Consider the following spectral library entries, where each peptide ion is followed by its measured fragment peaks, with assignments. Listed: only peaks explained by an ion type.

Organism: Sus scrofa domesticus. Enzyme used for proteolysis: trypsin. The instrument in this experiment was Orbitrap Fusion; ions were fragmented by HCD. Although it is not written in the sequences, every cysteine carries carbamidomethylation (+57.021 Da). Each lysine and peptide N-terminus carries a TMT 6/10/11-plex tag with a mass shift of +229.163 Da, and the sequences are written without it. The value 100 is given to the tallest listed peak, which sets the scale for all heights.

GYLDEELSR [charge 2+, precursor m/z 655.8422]
[102.055,25] E immonium
[136.076,23] Y immonium
[158.092,21] y1-NH3
[175.119,67] y1
[230.170,100] cleaved tag
[241.082,7] internal EE-H2O
[245.124,24] y2-NH3
[259.092,8] internal EE
[262.151,11] y2
[287.191,18] b1
[358.208,8] y3-NH3
[375.235,29] y3
[422.260,14] a2
[450.255,27] b2
[504.278,24] y4
[563.339,19] b3
[615.310,8] y5-H2O
[633.320,66] y5
[646.837,17] prec-H2O++
[678.365,95] b4
[748.347,11] y6
[779.413,12] a5
[807.408,54] b5
[861.429,8] y7
[908.455,24] a6
[936.450,77] b6
[1024.495,10] y8
[1049.535,14] b7
Confidence: secure

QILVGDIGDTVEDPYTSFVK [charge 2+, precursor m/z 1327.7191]
[120.080,7] F immonium
[136.075,4] Y immonium
[230.170,100] cleaved tag
[330.233,14] a1
[358.228,46] b1
[376.275,55] y1
[443.317,13] a2
[471.312,45] b2
[584.396,56] b3
[622.411,12] y3
[683.465,28] b4
[709.440,13] y4
[810.492,8] y5
[855.513,29] b6
[968.595,6] b7
[1070.607,46] y7
Confidence: secure